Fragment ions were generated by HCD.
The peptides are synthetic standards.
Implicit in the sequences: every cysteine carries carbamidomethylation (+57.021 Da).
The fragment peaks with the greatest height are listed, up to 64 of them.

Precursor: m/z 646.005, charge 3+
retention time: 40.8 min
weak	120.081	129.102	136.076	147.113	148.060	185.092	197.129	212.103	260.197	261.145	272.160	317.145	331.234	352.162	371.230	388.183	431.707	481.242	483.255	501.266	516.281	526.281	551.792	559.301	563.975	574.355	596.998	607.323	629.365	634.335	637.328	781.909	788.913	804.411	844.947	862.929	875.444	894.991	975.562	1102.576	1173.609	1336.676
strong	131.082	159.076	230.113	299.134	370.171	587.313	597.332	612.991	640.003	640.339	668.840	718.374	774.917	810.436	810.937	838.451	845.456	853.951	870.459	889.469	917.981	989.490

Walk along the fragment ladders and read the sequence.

The precursor is at m/z 646.005, its charge is 3+, and its neutral mass is 1934.993 Da.

y series, C-terminal end first, starting from the mass of water plus a proton (19.018):
y1 147.113: +128.095 = K
y2 260.197: +113.084 = L/I
y3 331.234: +71.037 = A
y5 574.355: +243.121 = perhaps D + K, or R + S (order unknown)
y7 804.411: +230.056 = tentatively D + D
y8 875.444: +71.033 = A
y9 989.490: +114.046 = N
y10 1102.576: +113.086 = L/I
y11 1173.609: +71.033 = A
y12 1336.676: +163.067 = Y
Subtract the last y ion from the whole peptide (MH+): 599.32 = a gap, left open

b ladder, starting at 1.007 for a proton, read from the N-terminus:
b2 159.076: +158.069 = perhaps A + S, or G + T (order unknown)
b3 230.113: +71.037 = A
b4 317.145: +87.032 = S
b5 388.183: +71.038 = A
b6 501.266: +113.083 = L/I

Given the precursor mass, the b ion at 501.266 and the y ion at 1336.676 break bonds that are 99.07 apart: V

Together the steps give [gap 158.069]ASALVYALNA[gap 230.056][gap 243.121]ALK, with each open stretch written as its mass. I and L are not distinguished.

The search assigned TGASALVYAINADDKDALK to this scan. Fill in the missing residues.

158.069 = TG (calculated 158.069)
230.056 = DD (calculated 230.054)
243.121 = KD (calculated 243.122)
Whole peptide: calculated 1934.995 Da, measured 1934.993.

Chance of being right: 99%
Peak annotations: 147.113 = y1, 260.197 = y2, 331.234 = y3, 574.355 = y5, 804.411 = y7, 875.444 = y8, 989.490 = y9, 1102.576 = y10, 551.792 = y10^2+, 1173.609 = y11, 587.313 = y11^2+, 1336.676 = y12, 668.840 = y12^2+, 718.374 = y13^2+, 774.917 = y14^2+, 810.436 = y15^2+, 853.951 = y16^2+, 889.469 = y17^2+, 917.981 = y18^2+, 159.076 = b2, 230.113 = b3, 317.145 = b4, 388.183 = b5, 501.266 = b6, 129.102 = y1-H2O, 844.947 = y16-H2O^2+, 212.103 = b3-H2O, 299.134 = b4-H2O, 370.171 = b5-H2O, 483.255 = b6-H2O, 131.082 = a2, 640.003 = prec-H2O^3+, 272.160 = internal-SAL, 371.230 = internal-SALV, 136.076 = imm Y, 640.339 = prec-H2O^3+ iso1, 810.937 = y15^2+ iso1